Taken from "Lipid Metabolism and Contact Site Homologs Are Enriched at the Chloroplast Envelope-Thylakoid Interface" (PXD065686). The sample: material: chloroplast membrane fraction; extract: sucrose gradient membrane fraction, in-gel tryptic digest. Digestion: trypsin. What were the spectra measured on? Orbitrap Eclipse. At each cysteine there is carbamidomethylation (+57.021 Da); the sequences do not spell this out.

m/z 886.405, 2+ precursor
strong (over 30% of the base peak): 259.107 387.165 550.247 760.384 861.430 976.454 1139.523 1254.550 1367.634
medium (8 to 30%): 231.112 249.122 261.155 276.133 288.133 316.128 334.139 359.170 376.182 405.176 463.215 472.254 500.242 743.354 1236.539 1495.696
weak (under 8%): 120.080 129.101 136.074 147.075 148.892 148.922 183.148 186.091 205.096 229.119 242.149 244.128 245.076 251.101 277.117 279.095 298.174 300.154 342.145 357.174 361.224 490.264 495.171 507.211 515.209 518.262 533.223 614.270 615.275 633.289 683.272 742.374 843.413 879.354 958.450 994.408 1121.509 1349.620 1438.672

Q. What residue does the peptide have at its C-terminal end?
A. K, lysine.

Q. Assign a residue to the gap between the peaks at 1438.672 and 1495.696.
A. The spacing of 57.024 matches glycine (G), whose residue mass is 57.021.

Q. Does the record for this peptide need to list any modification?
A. No, none to report.

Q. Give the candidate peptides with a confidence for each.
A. EFGAIDYDTPISSDNK (confidence 99%)

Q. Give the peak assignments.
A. y11 (1254.55), y7 (760.38), b2-18 (259.11), y5 (550.25), y10 (1139.52), y9 (976.45), y12 (1367.63), b4-18 (387.17), y8 (861.43), a2 (249.12), b4 (405.18), b3-18 (316.13), b3 (334.14), y4 (463.22), y14 (1495.70), y2 (261.16), y7-17 (743.35), y11-18 (1236.54), y3 (376.18), internal FGA (276.13), a5 (490.26), b6-18 (615.28), y13 (1438.67), internal GAID (357.17), y9-18 (958.45), b2 (277.12), b5 (518.26), F immonium (120.08), y1-18 (129.10), y8-18 (843.41), internal DYDT (495.17), y10-18 (1121.51), b9-18 (994.41), internal AID (300.15), internal IDYD (507.21), internal ID (229.12), y12-18 (1349.62), y7-18 (742.37), b6 (633.29), internal GAI (242.15), internal PIS (298.17), y5-17 (533.22), internal FG (205.10), y2-17 (244.13), Y immonium (136.07)

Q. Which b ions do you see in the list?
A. b2, b3, b4, b5 and b6.

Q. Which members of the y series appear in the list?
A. y2, y3, y4, y5, y7, y8, y9, y10, y11, y12, y13 and y14.

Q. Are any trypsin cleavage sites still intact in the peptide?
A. No site was missed.